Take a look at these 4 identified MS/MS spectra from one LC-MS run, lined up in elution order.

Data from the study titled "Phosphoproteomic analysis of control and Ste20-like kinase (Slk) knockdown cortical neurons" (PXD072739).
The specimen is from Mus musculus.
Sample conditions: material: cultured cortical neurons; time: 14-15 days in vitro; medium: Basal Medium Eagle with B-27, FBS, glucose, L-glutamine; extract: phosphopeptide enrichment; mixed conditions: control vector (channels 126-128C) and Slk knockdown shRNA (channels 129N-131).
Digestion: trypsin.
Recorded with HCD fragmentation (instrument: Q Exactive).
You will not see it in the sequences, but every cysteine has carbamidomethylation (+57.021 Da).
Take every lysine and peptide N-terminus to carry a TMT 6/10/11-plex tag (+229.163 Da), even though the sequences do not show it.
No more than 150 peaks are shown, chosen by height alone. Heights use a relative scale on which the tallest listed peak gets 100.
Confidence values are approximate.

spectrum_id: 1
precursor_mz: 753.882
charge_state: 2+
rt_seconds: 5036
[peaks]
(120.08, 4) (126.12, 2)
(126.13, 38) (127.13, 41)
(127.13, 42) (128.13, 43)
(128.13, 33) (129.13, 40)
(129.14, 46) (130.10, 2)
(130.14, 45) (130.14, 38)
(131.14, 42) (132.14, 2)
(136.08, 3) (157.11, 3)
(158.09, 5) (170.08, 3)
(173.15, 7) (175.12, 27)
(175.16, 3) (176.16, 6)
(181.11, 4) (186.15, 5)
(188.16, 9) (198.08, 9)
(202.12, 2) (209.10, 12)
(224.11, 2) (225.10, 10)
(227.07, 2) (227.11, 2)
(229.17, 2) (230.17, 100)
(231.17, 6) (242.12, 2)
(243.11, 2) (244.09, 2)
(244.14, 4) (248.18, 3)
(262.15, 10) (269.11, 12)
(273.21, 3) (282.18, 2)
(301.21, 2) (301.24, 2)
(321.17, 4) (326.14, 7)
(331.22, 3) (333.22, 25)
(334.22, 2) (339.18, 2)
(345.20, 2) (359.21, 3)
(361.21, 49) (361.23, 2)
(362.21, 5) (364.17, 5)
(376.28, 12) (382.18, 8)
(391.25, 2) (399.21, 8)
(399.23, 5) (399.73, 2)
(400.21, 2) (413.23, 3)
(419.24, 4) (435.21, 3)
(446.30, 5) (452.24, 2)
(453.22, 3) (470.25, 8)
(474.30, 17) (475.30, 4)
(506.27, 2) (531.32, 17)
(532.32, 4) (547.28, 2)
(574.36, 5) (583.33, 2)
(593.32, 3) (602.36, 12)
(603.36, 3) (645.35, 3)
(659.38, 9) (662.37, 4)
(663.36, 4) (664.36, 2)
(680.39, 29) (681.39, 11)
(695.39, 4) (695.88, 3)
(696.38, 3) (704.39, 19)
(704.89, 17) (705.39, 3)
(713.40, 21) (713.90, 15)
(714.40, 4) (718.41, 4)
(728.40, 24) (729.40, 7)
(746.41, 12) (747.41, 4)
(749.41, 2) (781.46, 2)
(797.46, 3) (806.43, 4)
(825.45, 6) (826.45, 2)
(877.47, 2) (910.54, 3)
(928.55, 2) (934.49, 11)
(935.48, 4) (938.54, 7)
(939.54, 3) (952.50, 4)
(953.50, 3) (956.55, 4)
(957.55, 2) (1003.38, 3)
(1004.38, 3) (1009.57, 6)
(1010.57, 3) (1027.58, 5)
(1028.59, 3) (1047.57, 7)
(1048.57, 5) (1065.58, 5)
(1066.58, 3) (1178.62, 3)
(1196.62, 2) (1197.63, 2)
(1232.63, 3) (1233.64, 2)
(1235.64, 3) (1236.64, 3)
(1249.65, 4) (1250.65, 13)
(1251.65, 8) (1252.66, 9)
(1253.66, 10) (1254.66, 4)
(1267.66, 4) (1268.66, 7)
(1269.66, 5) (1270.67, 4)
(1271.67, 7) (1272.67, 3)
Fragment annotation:
175.12 y1
262.15 y2
399.21 y3
470.25 y4
583.33 y5
680.39 y6
361.21 b1
474.30 b2
531.32 b3
602.36 b4
659.38 b5
157.11 y1-H2O
158.09 y1-NH3
244.14 y2-H2O
382.18 y3-NH3
452.24 y4-H2O
453.22 y4-NH3
662.37 y6-H2O
663.36 y6-NH3
749.41 y7-H3PO4
806.43 y8-H3PO4
877.47 y9-H3PO4
934.49 y10-H3PO4
1047.57 y11-H3PO4
728.40 b6-H3PO4
825.45 b7-H3PO4
938.54 b8-H3PO4
1009.57 b9-H3PO4
333.22 a1
446.30 a2
574.36 a4
704.39 precursor-H3PO4²⁺
181.11 int(AH-CO)
209.10 int(AH)
225.10 int(HS)
282.18 int(PLA)
419.24 int(PLAH)
506.27 int(PLAHS)
230.17 tag ion
126.12 tag reporter
126.13 tag reporter
127.13 tag reporter
127.13 tag reporter
128.13 tag reporter
128.13 tag reporter
129.13 tag reporter
129.14 tag reporter
130.14 tag reporter
130.14 tag reporter
131.14 tag reporter
132.14 tag reporter M+1
231.17 tag ion M+1
334.22 a1 M+1
362.21 b1 M+1
400.21 y3 M+1
475.30 b2 M+1
532.32 b3 M+1
603.36 b4 M+1
681.39 y6 M+1
704.89 precursor-H3PO4²⁺ M+1
705.39 precursor-H3PO4²⁺ M+2
729.40 b6-H3PO4 M+1
826.45 b7-H3PO4 M+1
935.48 y10-H3PO4 M+1
939.54 b8-H3PO4 M+1
1010.57 b9-H3PO4 M+1
1048.57 y11-H3PO4 M+1
Best candidate: MLGAGS(+79.97)PLAHSR isolated at M+1
Chance of being right: 99%
Theoretical neutral mass: 1504.7424 Da; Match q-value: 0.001; Protein match: Palmitoyltransferase ZDHHC14 (Zdhhc14, Q8BQQ1); Organism: Mus musculus; Measured neutral mass: 1505.749 Da (M+1 peak)

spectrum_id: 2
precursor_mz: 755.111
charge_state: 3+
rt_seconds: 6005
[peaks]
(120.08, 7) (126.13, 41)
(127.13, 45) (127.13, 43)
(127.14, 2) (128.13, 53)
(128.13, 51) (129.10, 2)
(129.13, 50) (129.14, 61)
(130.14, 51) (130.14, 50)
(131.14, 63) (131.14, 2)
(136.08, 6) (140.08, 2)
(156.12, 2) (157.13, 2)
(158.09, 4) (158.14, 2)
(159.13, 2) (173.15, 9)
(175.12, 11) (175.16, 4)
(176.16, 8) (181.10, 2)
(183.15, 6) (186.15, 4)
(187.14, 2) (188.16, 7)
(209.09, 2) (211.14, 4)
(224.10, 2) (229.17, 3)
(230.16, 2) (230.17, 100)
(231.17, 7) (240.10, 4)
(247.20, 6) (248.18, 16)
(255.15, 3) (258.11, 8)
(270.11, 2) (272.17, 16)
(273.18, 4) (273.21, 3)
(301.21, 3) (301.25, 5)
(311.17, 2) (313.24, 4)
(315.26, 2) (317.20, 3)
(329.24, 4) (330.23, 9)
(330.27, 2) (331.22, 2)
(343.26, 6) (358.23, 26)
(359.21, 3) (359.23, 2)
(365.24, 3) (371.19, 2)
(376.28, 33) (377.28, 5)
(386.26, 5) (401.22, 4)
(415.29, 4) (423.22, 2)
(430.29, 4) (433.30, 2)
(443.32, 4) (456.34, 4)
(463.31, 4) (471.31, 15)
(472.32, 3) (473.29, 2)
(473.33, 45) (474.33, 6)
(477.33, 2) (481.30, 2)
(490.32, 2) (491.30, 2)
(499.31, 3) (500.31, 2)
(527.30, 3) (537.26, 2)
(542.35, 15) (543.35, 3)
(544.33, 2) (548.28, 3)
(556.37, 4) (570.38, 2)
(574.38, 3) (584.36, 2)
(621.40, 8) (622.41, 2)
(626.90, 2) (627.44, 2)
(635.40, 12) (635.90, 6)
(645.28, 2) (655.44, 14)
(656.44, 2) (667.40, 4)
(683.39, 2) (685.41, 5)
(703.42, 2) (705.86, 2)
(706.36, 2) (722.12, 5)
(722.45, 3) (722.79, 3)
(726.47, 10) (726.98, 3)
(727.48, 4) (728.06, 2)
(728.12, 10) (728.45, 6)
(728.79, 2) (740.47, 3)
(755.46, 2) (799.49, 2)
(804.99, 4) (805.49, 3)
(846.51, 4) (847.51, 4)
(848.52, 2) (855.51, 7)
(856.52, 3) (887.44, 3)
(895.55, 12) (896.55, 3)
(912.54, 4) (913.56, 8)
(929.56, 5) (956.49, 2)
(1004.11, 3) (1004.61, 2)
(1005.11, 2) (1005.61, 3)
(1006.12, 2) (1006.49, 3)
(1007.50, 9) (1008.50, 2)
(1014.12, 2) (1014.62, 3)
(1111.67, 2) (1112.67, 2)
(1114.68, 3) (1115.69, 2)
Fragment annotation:
376.28 y1
473.33 y2
358.23 b1
471.31 b2
542.35 b3
655.44 b4
726.47 b5
855.51 b6
912.54 b7
635.40 b8²⁺
740.47 b10²⁺
804.99 b11²⁺
556.37 y3-H3PO4
685.41 y4-H3PO4
895.55 y6-H3PO4
626.90 y7-H3PO4²⁺
847.51 y12-H3PO4²⁺
846.51 b12-H3PO4²⁺
330.23 a1
443.32 a2
627.44 a4
722.12 precursor-H3PO4³⁺
240.10 int(AEG-H2O)
258.11 int(AEG)
371.19 int(LAEG)
544.33 int(EGK)
230.17 tag ion
126.13 tag reporter
127.13 tag reporter
127.13 tag reporter
127.14 tag reporter
128.13 tag reporter
128.13 tag reporter
129.13 tag reporter
129.14 tag reporter
130.14 tag reporter
130.14 tag reporter
131.14 tag reporter
131.14 tag reporter
231.17 tag ion M+1
359.23 b1 M+1
377.28 y1 M+1
472.32 b2 M+1
474.33 y2 M+1
543.35 b3 M+1
635.90 b8²⁺ M+1
656.44 b4 M+1
722.45 precursor-H3PO4³⁺ M+1
722.79 precursor-H3PO4³⁺ M+2
727.48 b5 M+1
805.49 b11²⁺ M+1
856.52 b6 M+1
896.55 y6-H3PO4 M+1
Best candidate: QLALAEGKPIET(+79.97)PK isolated at M+1
Chance of being right: 99%
Theoretical neutral mass: 2261.3005 Da; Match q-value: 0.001; Protein match: Methionine--tRNA ligase, cytoplasmic (Mars1, Q68FL6); Organism: Mus musculus; Measured neutral mass: 2262.311 Da (M+1 peak)

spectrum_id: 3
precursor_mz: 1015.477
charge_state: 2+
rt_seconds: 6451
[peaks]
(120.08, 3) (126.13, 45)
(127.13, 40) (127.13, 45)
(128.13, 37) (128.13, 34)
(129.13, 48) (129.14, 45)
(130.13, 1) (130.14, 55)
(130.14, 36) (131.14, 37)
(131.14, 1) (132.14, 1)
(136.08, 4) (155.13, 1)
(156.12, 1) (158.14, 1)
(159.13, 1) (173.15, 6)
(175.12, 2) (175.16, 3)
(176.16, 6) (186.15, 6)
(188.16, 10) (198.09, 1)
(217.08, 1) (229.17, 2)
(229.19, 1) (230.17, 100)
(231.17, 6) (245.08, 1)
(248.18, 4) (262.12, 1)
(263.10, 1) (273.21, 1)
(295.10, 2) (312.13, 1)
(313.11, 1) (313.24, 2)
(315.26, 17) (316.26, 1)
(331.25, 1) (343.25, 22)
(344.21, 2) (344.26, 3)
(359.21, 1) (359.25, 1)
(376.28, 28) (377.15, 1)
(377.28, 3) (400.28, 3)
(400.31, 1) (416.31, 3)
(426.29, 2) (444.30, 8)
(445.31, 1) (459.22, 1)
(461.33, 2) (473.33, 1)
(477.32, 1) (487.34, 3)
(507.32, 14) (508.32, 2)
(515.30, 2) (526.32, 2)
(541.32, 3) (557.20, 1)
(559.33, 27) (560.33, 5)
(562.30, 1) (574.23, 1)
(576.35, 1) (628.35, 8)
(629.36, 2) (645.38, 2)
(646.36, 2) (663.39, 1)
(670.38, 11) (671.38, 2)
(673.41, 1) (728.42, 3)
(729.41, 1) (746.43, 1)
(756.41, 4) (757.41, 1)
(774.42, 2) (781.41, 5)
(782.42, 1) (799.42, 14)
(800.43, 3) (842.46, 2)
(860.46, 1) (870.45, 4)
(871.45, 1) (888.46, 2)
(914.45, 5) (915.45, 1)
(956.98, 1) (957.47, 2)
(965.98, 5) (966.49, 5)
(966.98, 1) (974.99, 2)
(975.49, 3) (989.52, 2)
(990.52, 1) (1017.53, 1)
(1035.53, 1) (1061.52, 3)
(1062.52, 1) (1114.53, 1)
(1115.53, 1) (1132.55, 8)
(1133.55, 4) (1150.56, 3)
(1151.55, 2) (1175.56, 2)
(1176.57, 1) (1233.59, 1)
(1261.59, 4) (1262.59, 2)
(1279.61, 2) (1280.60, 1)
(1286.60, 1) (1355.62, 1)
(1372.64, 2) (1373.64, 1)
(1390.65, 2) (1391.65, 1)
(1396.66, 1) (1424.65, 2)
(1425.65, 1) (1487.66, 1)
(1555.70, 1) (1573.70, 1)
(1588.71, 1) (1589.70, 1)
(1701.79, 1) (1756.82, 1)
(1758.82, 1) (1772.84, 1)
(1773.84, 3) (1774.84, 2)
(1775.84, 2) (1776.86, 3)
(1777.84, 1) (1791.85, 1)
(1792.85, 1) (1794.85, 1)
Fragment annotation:
376.28 y1
507.32 y2
670.38 y3
799.42 y4
914.45 y5
1061.52 y6
1175.56 y7
343.25 b1
444.30 b2
559.33 b3
359.25 y1-NH3
781.41 y4-H2O
1286.60 y8-NH3
1372.64 y9-H3PO4
1487.66 y10-H3PO4
1588.71 y11-H3PO4
426.29 b2-H2O
541.32 b3-H2O
628.35 b4-H3PO4
756.41 b5-H3PO4
870.45 b6-H3PO4
1017.53 b7-H3PO4
1132.55 b8-H3PO4
1261.59 b9-H3PO4
1424.65 b10-H3PO4
1555.70 b11-H3PO4
315.26 a1
416.31 a2
965.98 precursor-H3PO4²⁺
217.08 int(TD)
245.08 int(DE)
262.12 int(NF)
263.10 int(FD)
377.15 int(NFD)
120.08 Imm-F
136.08 Imm-Y
230.17 tag ion
126.13 tag reporter
127.13 tag reporter
127.13 tag reporter
128.13 tag reporter
128.13 tag reporter
129.13 tag reporter
129.14 tag reporter
130.13 tag reporter
130.14 tag reporter
130.14 tag reporter
131.14 tag reporter
131.14 tag reporter
132.14 tag reporter M+1
231.17 tag ion M+1
316.26 a1 M+1
344.26 b1 M+1
377.28 y1 M+1
445.31 b2 M+1
508.32 y2 M+1
560.33 b3 M+1
629.36 b4-H3PO4 M+1
671.38 y3 M+1
757.41 b5-H3PO4 M+1
782.42 y4-H2O M+1
800.43 y4 M+1
871.45 b6-H3PO4 M+1
915.45 y5 M+1
966.49 precursor-H3PO4²⁺ M+1
966.98 precursor-H3PO4²⁺ M+2
1062.52 y6 M+1
1133.55 b8-H3PO4 M+1
1176.57 y7 M+1
1262.59 b9-H3PO4 M+1
1373.64 y9-H3PO4 M+1
1425.65 b10-H3PO4 M+1
1589.70 y11-H3PO4 M+1
Best candidate: LTDS(+79.97)QNFDEYMK isolated at M+1
Chance of being right: 99%
Theoretical neutral mass: 2027.9317 Da; Protein match: Fatty acid-binding protein, brain (Fabp7, P51880); Organism: Mus musculus; Measured neutral mass: 2028.939 Da (M+1 peak)

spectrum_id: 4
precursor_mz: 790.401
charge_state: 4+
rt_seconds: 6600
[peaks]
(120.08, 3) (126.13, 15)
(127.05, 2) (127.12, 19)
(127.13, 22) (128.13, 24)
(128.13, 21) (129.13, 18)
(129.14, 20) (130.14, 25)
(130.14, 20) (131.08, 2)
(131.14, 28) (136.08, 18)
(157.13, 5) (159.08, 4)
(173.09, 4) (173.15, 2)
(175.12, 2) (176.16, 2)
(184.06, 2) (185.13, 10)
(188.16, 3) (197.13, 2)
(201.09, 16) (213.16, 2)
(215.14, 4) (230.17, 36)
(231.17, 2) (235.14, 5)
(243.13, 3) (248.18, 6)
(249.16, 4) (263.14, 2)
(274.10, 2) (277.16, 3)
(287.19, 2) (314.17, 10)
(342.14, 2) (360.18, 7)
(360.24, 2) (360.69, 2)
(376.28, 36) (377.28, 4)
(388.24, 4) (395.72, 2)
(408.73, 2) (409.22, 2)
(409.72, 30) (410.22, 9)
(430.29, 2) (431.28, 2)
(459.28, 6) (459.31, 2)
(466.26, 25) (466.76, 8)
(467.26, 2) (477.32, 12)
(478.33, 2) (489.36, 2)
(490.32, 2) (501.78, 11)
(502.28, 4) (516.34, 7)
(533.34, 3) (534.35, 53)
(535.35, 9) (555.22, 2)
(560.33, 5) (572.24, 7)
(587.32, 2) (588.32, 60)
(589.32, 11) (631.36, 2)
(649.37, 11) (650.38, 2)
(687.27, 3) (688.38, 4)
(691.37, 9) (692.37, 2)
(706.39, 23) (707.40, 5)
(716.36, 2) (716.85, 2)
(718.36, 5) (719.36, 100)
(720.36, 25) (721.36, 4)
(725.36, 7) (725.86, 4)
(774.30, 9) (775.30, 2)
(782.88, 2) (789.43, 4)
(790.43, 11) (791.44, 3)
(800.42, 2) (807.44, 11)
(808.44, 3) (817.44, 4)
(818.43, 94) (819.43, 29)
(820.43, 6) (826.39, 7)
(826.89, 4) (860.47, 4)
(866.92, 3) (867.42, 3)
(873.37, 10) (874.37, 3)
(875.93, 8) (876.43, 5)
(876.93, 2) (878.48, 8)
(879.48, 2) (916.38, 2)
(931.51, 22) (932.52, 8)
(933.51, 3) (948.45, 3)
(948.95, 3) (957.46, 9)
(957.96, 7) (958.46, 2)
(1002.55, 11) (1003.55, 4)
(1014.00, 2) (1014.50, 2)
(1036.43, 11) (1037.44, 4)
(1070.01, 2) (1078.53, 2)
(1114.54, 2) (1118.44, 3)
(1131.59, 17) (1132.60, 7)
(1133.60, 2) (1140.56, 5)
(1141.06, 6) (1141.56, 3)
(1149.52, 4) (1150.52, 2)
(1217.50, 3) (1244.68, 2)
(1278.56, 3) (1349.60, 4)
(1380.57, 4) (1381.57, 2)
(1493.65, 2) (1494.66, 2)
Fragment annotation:
376.28 y1
477.32 y2
534.35 y3
649.37 y4
706.39 y5
807.44 y6
878.48 y7
725.36 y12²⁺
782.88 y13²⁺
826.39 y14²⁺
875.93 y15²⁺
957.46 y16²⁺
1014.00 y17²⁺
1078.53 y18²⁺
287.19 b1
388.24 b2
459.28 b3
588.32 b4
719.36 b5
818.43 b6
931.51 b7
1002.55 b8
1131.59 b9
1244.68 b10
1140.56 b19²⁺
459.31 y2-H2O
516.34 y3-H2O
631.36 y4-H2O
688.38 y5-H2O
860.47 y7-H2O
716.36 y12-H2O²⁺
866.92 y15-H2O²⁺
948.45 y16-H2O²⁺
1070.01 y18-NH3²⁺
800.42 b6-H2O
360.24 a2
431.28 a3
560.33 a4
691.37 a5
790.43 a6
131.08 int(TG-CO)
157.13 int(LA-CO)
159.08 int(TG)
173.09 int(TA)
185.13 int(LA)
201.09 int(AE)
213.16 int(VL)
215.14 int(EL-CO)
235.14 int(YV-CO)
243.13 int(EL)
249.16 int(LY-CO)
263.14 int(YV)
274.10 int(TGD)
277.16 int(LY)
314.17 int(LAE)
136.08 Imm-Y
230.17 tag ion
126.13 tag reporter
127.12 tag reporter
127.13 tag reporter
128.13 tag reporter
128.13 tag reporter
129.13 tag reporter
129.14 tag reporter
130.14 tag reporter
130.14 tag reporter
131.14 tag reporter
231.17 tag ion M+1
377.28 y1 M+1
478.33 y2 M+1
535.35 y3 M+1
589.32 b4 M+1
650.38 y4 M+1
692.37 a5 M+1
707.40 y5 M+1
716.85 y12-H2O²⁺ M+1
720.36 b5 M+1
721.36 b5 M+2
725.86 y12²⁺ M+1
791.44 a6 M+1
808.44 y6 M+1
819.43 b6 M+1
820.43 b6 M+2
826.89 y14²⁺ M+1
867.42 y15-H2O²⁺ M+1
876.43 y15²⁺ M+1
876.93 y15²⁺ M+2
879.48 y7 M+1
932.52 b7 M+1
933.51 b7 M+2
948.95 y16-H2O²⁺ M+1
957.96 y16²⁺ M+1
958.46 y16²⁺ M+2
1003.55 b8 M+1
1014.50 y17²⁺ M+1
1132.60 b9 M+1
1133.60 b9 M+2
1141.06 b19²⁺ M+1
1141.56 b19²⁺ M+2
Best candidate: GTAEMVLAELYVSDREGNDATGDGTK isolated at M+1
Chance of being right: 99%
Theoretical neutral mass: 3156.5651 Da; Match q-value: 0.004; Protein match: Asparagine--tRNA ligase, cytoplasmic (Nars1, Q8BP47); Organism: Mus musculus; Measured neutral mass: 3157.575 Da (M+1 peak)